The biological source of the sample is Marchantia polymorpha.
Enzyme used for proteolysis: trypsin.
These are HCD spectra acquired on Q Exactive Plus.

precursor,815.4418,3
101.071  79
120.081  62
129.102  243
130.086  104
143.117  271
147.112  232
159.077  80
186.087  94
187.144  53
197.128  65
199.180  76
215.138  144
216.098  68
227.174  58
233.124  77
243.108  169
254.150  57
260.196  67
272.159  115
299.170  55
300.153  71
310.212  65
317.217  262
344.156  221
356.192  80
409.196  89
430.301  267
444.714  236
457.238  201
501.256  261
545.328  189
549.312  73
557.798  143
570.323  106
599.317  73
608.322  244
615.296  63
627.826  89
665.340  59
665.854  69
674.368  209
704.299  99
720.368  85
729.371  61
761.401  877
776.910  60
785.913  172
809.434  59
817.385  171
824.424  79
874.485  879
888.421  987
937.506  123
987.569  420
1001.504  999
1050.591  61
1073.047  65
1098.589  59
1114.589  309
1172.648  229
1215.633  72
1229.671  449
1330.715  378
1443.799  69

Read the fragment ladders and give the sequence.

Precursor m/z = 815.4418, charge = 3+, neutral mass = 2443.304 Da.

y series, reading in from the C-terminus, initial value water plus a proton (19.018):
y1 147.112: +128.094 = K
y2 260.196: +113.084 = L/I
y3 317.217: +57.021 = G
y4 430.301: +113.084 = L/I
y5 545.328: +115.027 = D
y6 674.368: +129.040 = E
y7 761.401: +87.033 = S
y8 874.485: +113.084 = L/I
y9 987.569: +113.084 = L/I
y11 1172.648: +185.079 = a gap that fits A + N, or G + Q (order open)
y12 1229.671: +57.023 = G
y13 1330.715: +101.044 = T
y14 1443.799: +113.084 = L/I
Beyond the last y ion, up to the whole peptide (MH+): 1000.51 = a stretch of undetermined residues

Beginning at a proton (1.007), read the b ions from the N-terminus:
b? 704.299: +703.292 = a stretch of undetermined residues
b? 817.385: +113.086 = L/I
b? 888.421: +71.036 = A
b? 1001.504: +113.083 = L/I
b? 1114.589: +113.085 = L/I
b? 1215.633: +101.044 = T

Together the steps give [gap 703.292]LALLTG[gap 185.079]LLSEDLGLK, with each open stretch written as its mass. Leu and Ile weigh the same, so both are written L.

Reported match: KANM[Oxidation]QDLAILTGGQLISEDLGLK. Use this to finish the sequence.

The gap of 703.292 is KANM[Oxidation]QD, calculated 703.296.
The gap of 185.079 is GQ, calculated 185.080.
Total: 2443.299 Da calculated, 2443.304 Da from the precursor.

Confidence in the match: high
Assigned peaks: Imm-Q at 101.071, y1-H2O+ at 129.102, y1-NH3+ at 130.086, y1+ at 147.112, TG internal at 159.077, AN internal at 186.087, LT-CO internal at 187.144, LT-H2O internal at 197.128, IL-CO internal at 199.180, LT internal at 215.138, TGG internal at 216.098, IL internal at 227.174, GGQ internal at 243.108, LTG-H2O internal at 254.150, y2+ at 260.196, LTG internal at 272.159, GQL internal at 299.170, DLA internal at 300.153, y3+ at 317.217, TGGQ internal at 344.156, GGQL internal at 356.192, b7++ at 409.196, y4+ at 430.301, b8++ at 444.714, b9++ at 501.256, y5+ at 545.328, y10-H2O++ at 549.312, b10++ at 557.798, b11-H2O++ at 599.317, b11++ at 608.322, b12-H2O++ at 627.826, b13++ at 665.340, y6+ at 674.368, b6+ at 704.299, b14-H2O++ at 720.368, b14++ at 729.371, y7+ at 761.401, b15-H2O++ at 776.910, b15++ at 785.913, p-H2O+++ at 809.434, b7+ at 817.385, b8-CH4SO+ at 824.424, y8+ at 874.485, b8+ at 888.421, b9-CH4SO+ at 937.506, y9+ at 987.569, b9+ at 1001.504, b10-CH4SO+ at 1050.591, b10+ at 1114.589, y11+ at 1172.648, b11+ at 1215.633, y12+ at 1229.671, y13+ at 1330.715, y14+ at 1443.799